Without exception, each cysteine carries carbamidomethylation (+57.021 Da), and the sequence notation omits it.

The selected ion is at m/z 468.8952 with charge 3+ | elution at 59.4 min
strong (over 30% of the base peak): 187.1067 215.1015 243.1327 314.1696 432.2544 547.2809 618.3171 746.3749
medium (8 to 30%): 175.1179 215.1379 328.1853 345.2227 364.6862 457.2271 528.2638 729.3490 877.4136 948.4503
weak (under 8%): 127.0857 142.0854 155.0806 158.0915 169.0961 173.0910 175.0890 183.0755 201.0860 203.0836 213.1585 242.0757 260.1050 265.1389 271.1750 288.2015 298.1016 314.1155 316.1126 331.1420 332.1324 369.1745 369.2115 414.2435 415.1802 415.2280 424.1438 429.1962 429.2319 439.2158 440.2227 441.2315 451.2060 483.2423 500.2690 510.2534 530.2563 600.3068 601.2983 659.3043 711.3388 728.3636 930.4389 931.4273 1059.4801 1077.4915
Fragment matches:
ion	m/z
y1-NH3	158.0915
internal-EA-CO	173.0910
internal-AM-CO	175.0890
y1	175.1179
internal-EA-H2O	183.0755
a2	187.1067
internal-EA	201.0860
internal-AM	203.0836
internal-VL	213.1585
b2	215.1015
internal-LE-CO	215.1379
internal-LE	243.1327
internal-MQ	260.1050
y5-H2O++	265.1389
y2-NH3	271.1750
y2	288.2015
internal-LEA	314.1696
b3	328.1853
internal-AMQ	331.1420
y3	345.2227
y7-H2O++	364.6862
y4-H2O	414.2435
y4-NH3	415.2280
a4	429.2319
y4	432.2544
y8++	439.2158
b4	457.2271
a5	500.2690
b5-H2O	510.2534
b5	528.2638
y5-NH3	530.2563
y5	547.2809
y6-H2O	600.3068
y6	618.3171
b6	659.3043
y7-H2O	728.3636
y7-NH3	729.3490
y7	746.3749
y8	877.4136
y9-H2O	930.4389
y9-NH3	931.4273
y9	948.4503
y10-H2O	1059.4801
y10	1077.4915
Top candidate: DVLEAMQADSGIR [0.99]
Modified residues: none
Elemental formula: C57H97N17O22S
Monoisotopic mass: 1403.6715 Da
Explained intensity: 91%
Bonds covered: 11 of 12
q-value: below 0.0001
Measured neutral mass: 1403.664 Da
Stretches of unproven order: D1-V2

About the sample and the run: Protein cleavage by trypsin. Acquired on Orbitrap Fusion Lumos with HCD.